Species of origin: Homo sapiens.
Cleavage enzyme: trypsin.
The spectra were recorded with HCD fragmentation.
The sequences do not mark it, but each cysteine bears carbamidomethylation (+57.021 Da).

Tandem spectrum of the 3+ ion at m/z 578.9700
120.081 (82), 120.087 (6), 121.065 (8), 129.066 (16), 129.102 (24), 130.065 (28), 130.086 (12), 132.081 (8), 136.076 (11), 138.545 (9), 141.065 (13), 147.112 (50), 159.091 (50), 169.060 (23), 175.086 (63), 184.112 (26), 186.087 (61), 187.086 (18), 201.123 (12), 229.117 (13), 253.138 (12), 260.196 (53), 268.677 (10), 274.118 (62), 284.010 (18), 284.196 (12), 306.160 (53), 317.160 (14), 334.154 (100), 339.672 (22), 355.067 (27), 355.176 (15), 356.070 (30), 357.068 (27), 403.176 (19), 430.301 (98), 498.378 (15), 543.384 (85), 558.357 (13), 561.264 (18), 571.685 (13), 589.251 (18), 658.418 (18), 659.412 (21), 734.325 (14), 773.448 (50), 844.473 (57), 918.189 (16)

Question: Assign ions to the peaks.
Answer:
147.11: y1 +K
260.20: y2 +L
430.30: y4 +GL
543.38: y5 +I
658.42: y6 +D
773.45: y7 +N[+0.9840]
844.47: y8 +A
334.15: b2 +FW
129.10: y1-H2O
130.09: y1-NH3
403.18: b3-H2O
589.25: b4-H2O
306.16: a2
186.09: int. GQ
201.12: int. DI-CO
229.12: int. DI
274.12: int. WS
284.20: int. IGL
120.08: imm. F
159.09: imm. W

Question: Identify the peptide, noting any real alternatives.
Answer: FWSWVGQAN[+0.9840]DIGLLK (85%) or something else (15%)